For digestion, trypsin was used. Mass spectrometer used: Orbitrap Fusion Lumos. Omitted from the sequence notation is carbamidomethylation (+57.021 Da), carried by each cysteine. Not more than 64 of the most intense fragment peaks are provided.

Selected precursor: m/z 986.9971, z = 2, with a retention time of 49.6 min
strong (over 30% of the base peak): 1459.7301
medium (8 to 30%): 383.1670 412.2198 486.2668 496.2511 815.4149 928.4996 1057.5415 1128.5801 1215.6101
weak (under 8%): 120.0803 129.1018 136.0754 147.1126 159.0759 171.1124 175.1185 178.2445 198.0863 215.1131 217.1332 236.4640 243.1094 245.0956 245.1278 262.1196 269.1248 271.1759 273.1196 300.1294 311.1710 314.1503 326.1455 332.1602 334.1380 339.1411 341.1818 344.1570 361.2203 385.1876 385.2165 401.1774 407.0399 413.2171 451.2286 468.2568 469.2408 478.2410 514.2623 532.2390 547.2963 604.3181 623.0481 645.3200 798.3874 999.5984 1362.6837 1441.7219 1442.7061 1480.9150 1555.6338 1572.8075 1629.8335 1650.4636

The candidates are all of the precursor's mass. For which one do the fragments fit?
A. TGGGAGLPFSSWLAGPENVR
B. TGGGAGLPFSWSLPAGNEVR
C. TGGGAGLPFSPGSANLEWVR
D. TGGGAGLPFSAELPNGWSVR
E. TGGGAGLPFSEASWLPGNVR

It's D: TGGGAGLPFSAELPNGWSVR. Matching b and y ions: 13 for A, 14 for B, 13 for C, 18 for D and 14 for E.

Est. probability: 99%
Annotation:
- y13, 1459.7301
- y7, 815.4149
- b6-H2O, 383.1670
- y11, 1215.6101
- a7, 486.2668
- b7-H2O, 496.2511
- y8, 928.4996
- y9, 1057.5415
- y10, 1128.5801
- y12, 1362.6837
- b7, 514.2623
- y1, 175.1185
- int(PFSAE), 532.2390
- y7-NH3, 798.3874
- b6, 401.1774
- y13-NH3, 1442.7061
- int(PF), 245.1278
- y13-H2O, 1441.7219
- b5-H2O, 326.1455
- y15, 1629.8335
- int(PF-CO), 217.1332
- y14, 1572.8075
- int(PFS), 332.1602
- y3, 361.2203
- y5, 604.3181
- Imm-F, 120.0803
- int(PFS-H2O), 314.1503
- int(GL), 171.1124
- int(PNG), 269.1248
- int(GGGA), 243.1094
- b3-H2O, 198.0863
- int(PFSAEL), 645.3200
- b2, 159.0759
- y4, 547.2963
- b5, 344.1570
- b4, 273.1196